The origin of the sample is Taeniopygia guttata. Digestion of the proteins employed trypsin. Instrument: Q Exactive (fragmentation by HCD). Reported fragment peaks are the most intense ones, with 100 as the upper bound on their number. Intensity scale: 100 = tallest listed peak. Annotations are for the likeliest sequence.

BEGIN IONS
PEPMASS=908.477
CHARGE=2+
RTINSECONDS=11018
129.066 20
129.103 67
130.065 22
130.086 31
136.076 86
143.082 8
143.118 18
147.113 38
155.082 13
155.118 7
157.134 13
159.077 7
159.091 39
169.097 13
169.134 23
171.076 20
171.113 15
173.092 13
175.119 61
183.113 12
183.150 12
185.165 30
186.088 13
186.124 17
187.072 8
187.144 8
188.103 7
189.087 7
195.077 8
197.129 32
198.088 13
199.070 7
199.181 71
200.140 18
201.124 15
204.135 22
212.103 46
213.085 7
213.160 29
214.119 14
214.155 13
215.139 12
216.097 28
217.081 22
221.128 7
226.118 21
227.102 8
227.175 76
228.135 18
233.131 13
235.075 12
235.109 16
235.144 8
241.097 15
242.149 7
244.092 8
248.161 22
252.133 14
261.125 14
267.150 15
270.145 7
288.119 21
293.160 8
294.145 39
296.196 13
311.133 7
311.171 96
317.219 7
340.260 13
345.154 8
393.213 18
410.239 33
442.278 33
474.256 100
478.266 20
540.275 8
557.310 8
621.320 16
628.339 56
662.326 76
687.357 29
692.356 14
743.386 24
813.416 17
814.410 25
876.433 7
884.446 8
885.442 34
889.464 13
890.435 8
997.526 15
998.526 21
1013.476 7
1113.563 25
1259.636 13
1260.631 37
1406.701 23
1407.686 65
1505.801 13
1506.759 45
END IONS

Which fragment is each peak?
175.119 y1 +R
442.278 y4 +PLG
628.339 y6 +GE
813.416 y8 +AN
884.446 y9 +A
997.526 y10 +I
1259.636 y12 +FD
1406.701 y13 +F
212.103 b2 +NP
311.171 b3 +V
410.239 b4 +V
557.310 b5 +F
621.320 y12-18^2
195.077 b2-17
293.160 b3-18
294.145 b3-17
393.213 b4-17
540.275 b5-17
687.357 b6-17
296.196 internal-PVV

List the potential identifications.
NPVVFFDIAANGEPLGR
Estimated probability: 99%
Next best: n/a